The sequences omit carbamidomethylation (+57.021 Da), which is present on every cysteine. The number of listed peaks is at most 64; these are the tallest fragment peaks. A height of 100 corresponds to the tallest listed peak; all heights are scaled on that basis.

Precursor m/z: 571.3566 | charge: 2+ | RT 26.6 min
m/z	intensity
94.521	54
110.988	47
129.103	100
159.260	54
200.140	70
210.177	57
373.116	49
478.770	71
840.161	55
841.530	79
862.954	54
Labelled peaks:
841.530  y(7)
200.140  b(2)
Sequence: AKTPVTLKQR
Conf.: low
Neutral mass: 1140.699 Da

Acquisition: Species in the dataset: Homo sapiens and Mus musculus. The protease here was trypsin. Acquired on Q Exactive.